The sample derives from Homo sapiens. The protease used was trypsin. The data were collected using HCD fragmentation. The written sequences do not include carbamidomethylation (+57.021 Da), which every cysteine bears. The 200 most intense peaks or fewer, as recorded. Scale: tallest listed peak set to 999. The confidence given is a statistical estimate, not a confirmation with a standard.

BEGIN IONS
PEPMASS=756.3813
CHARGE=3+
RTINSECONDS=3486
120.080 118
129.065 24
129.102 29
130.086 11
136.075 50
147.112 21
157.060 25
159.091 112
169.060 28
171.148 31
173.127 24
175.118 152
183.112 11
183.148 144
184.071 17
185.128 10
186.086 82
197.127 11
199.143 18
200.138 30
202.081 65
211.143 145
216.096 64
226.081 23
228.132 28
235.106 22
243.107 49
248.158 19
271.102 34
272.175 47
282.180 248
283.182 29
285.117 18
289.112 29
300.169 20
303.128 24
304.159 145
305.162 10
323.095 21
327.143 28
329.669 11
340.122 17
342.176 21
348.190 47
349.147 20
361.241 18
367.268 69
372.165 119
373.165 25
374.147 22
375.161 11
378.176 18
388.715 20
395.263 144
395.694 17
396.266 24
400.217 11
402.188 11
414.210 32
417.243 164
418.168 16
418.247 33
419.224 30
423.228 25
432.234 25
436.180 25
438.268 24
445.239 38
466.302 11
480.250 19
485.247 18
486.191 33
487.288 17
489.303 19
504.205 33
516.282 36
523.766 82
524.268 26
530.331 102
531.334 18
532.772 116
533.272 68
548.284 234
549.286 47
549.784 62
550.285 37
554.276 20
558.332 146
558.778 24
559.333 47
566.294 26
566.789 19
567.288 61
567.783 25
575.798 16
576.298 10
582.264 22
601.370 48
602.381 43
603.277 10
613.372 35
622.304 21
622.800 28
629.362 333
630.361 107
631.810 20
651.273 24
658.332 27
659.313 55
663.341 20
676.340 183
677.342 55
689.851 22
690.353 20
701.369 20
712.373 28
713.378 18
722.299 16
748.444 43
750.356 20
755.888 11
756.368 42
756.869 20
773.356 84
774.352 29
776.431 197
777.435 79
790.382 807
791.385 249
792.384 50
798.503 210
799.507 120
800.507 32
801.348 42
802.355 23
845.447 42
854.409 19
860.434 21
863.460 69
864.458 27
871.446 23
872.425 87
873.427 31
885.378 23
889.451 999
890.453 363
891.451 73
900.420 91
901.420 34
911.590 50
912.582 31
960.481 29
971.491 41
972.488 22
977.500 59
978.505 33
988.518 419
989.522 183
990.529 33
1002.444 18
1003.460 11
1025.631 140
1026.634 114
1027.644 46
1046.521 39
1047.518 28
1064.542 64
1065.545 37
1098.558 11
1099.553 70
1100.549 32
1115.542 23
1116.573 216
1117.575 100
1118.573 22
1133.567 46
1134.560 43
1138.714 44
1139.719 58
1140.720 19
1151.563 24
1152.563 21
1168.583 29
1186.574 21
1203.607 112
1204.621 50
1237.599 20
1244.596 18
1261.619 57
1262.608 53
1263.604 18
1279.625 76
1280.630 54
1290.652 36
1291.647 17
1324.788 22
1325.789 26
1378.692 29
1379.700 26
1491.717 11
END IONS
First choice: PLALYAFSNSSQVVNQMLER
Estimated confidence: firm
Elemental formula: C100H159N27O31S; Calculated mass: 2266.1416 Da; Mass error: -8.6 ppm; Explained intensity: 68%; Organism: Homo sapiens; Observed mass: 2266.122 Da; Order not shown by the fragments: P1-L2, Y5-A6
Peak assignments:
| m/z | ion |
|---|---|
| 175.118 | y1 |
| 304.159 | y2 |
| 417.243 | y3 |
| 548.284 | y4 |
| 676.340 | y5 |
| 790.382 | y6 |
| 395.694 | y6²⁺ |
| 889.451 | y7 |
| 988.518 | y8 |
| 1116.573 | y9 |
| 1203.607 | y10 |
| 1491.717 | y13 |
| 211.143 | b2 |
| 282.180 | b3 |
| 395.263 | b4 |
| 629.362 | b6 |
| 776.431 | b7 |
| 863.460 | b8 |
| 977.500 | b9 |
| 1064.542 | b10 |
| 1151.563 | b11 |
| 1279.625 | b12 |
| 1378.692 | b13 |
| 400.217 | y3-NH3 |
| 658.332 | y5-H2O |
| 659.313 | y5-NH3 |
| 329.669 | y5-H2O²⁺ |
| 773.356 | y6-NH3 |
| 871.446 | y7-H2O |
| 872.425 | y7-NH3 |
| 971.491 | y8-NH3 |
| 1098.558 | y9-H2O |
| 1099.553 | y9-NH3 |
| 549.784 | y9-H2O²⁺ |
| 1186.574 | y10-NH3 |
| 845.447 | b8-H2O |
| 960.481 | b9-NH3 |
| 1046.521 | b10-H2O |
| 1261.619 | b12-H2O |
| 183.148 | a2 |
| 367.268 | a4 |
| 601.370 | a6 |
| 171.148 | internal VV-CO |
| 184.071 | internal SN-H2O |
| 185.128 | internal LA |
| 199.143 | internal VV |
| 200.138 | internal QV-CO |
| 202.081 | internal SN |
| 216.096 | internal SQ |
| 228.132 | internal QV |
| 235.106 | internal YA |
| 243.107 | internal NQ |
| 271.102 | internal SNS-H2O |
| 285.117 | internal SSQ-H2O |
| 289.112 | internal SNS |
| 303.128 | internal SSQ |
| 342.176 | internal VNQ |
| 348.190 | internal ALY |
| 349.147 | internal FSN |
| 374.147 | internal NQM |
| 419.224 | internal ALYA |
| 436.180 | internal FSNS |
| 120.080 | imm(F) |
| 136.075 | imm(Y) |
| 283.182 | b3 M+1 |
| 305.162 | y2 M+1 |
| 396.266 | b4 M+1 |
| 418.247 | y3 M+1 |
| 549.286 | y4 M+1 |
| 550.285 | y9-H2O²⁺ M+1 |
| 630.361 | b6 M+1 |
| 677.342 | y5 M+1 |
| 777.435 | b7 M+1 |
| 791.385 | y6 M+1 |
| 792.384 | y6 M+2 |
| 864.458 | b8 M+1 |
| 873.427 | y7-NH3 M+1 |
| 890.453 | y7 M+1 |
| 891.451 | y7 M+2 |
| 972.488 | y8-NH3 M+1 |
| 978.505 | b9 M+1 |
| 989.522 | y8 M+1 |
| 990.529 | y8 M+2 |
| 1047.518 | b10-H2O M+1 |
| 1065.545 | b10 M+1 |
| 1100.549 | y9-NH3 M+1 |
| 1117.575 | y9 M+1 |
| 1118.573 | y9 M+2 |
| 1152.563 | b11 M+1 |
| 1204.621 | y10 M+1 |
| 1280.630 | b12 M+1 |
| 1379.700 | b13 M+1 |